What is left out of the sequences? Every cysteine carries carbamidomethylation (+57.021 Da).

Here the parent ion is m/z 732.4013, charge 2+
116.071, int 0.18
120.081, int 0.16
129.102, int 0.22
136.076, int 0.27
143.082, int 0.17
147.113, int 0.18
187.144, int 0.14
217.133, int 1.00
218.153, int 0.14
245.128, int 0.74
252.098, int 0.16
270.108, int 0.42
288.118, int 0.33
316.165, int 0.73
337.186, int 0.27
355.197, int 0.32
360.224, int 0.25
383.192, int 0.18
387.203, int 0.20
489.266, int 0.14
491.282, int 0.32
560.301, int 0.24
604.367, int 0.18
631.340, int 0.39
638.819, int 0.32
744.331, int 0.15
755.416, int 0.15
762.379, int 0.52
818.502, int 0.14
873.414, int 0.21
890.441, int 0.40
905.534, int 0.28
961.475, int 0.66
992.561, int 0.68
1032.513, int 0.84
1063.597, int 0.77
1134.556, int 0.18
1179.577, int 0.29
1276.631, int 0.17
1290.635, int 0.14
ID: EGTIASSTLLSGTVK [99%]
Modifications: none; Monoisotopic mass: 1462.7879 Da; Explained intensity: 28%; Cleavages seen: 8 of 14; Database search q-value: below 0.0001; From protein: Efflux RND transporter periplasmic adaptor subunit (IGS65_003825, A0AAX1K4G5); Location: 55-69; Organism: Streptococcus mutans; Observed mass: 1462.788 Da; Order not shown by the fragments: E1-T3, T8-L9, S11-V14
Fragment assignments:
y1-18	129.102
y1	147.113
b3-18	270.108
b3	288.118
b4-18	383.192
y5	491.282
y6	604.367
y8	818.502
y9	905.534
y10	992.561
y11	1063.597

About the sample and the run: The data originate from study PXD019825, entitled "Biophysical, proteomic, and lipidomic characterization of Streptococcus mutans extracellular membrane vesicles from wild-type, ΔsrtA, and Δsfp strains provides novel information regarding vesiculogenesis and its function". This sample is of Streptococcus mutans serotype C origin. Sample details: material: cytoplasmic membrane; medium: Terleckyj defined medium; genotype: srtA deletion. Protein digestion was performed with trypsin. The measurements were made on Q Exactive HF.